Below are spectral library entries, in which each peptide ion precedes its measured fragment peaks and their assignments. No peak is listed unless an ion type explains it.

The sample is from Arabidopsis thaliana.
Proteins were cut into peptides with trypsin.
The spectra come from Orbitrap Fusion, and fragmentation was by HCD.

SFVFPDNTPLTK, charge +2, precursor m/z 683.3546
120.080:13% (imm(F))
147.112:2% (y1)
207.112:54% (a2)
213.087:2% (internal PD)
219.149:10% (internal FV-CO)
230.150:2% (y2-H2O)
235.107:85% (b2)
247.144:4% (internal FV)
248.160:5% (y2)
312.191:3% (internal TPL)
327.129:3% (internal PDN)
334.176:42% (b3)
428.177:6% (internal PDNT)
434.232:2% (y8-H2O++)
440.286:2% (y4-H2O)
443.237:36% (y8++)
453.248:2% (a4)
458.296:34% (y4)
481.244:2% (b4)
516.771:14% (y9++)
559.344:5% (y5)
638.314:3% (internal PDNTPL)
673.386:10% (y6)
788.413:10% (y7)
867.453:6% (y8-H2O)
885.464:100% (y8)
1014.519:3% (y9-H2O)
1032.531:36% (y9)
1131.598:10% (y10)
Est. probability: 0.99

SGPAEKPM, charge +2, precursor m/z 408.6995
84.044:10% (imm(E-H2O))
84.081:17% (imm(K-NH3))
104.053:8% (imm(M))
117.066:27% (a2)
141.102:20% (internal PA-CO)
145.060:17% (b2)
169.097:17% (internal PA)
242.115:14% (b3)
247.111:69% (y2)
298.140:16% (internal PAE)
336.673:100% (y6++)
375.205:17% (y3)
426.233:13% (internal PAEK)
504.249:14% (y4)
575.285:38% (y5)
Est. probability: 0.99